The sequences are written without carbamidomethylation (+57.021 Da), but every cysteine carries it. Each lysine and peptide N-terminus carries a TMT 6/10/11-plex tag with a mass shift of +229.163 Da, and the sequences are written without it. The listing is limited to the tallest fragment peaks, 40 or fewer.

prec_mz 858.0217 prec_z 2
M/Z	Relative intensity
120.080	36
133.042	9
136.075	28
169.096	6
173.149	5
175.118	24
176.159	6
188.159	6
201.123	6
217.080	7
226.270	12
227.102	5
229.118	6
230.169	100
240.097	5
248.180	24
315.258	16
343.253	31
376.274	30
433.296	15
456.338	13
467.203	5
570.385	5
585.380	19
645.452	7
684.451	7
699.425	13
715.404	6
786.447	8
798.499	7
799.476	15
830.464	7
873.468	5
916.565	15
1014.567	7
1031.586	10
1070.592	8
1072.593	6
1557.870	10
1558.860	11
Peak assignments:
376.274,y1
433.296,y2
645.452,y4
916.565,y7
1031.586,y8
343.253,b1
456.338,b2
585.380,b3
684.451,b4
799.476,b5
1070.592,b8
1014.567,y8-NH3
315.258,a1
230.169,intact tag
Candidates:
* LIEVN[Deamidated]GVDLVGK (confidence 0.99)
Intensity explained: 52%
Bonds covered: 8 of 11
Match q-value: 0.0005
Source protein: Partitioning defective 3 homolog (PARD3, Q8TEW0)
Residues: 511-522
Protein's organism: Homo sapiens
Measured neutral mass: 1714.029 Da

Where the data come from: Biological source: Homo sapiens. Recorded for this sample: strain: SaOS-2; material: osteosarcoma cells; tmt mix: MST4 overexpression and empty vector control, three replicates each. Proteolytic enzyme: trypsin. How were the spectra acquired? On Orbitrap Fusion, using HCD.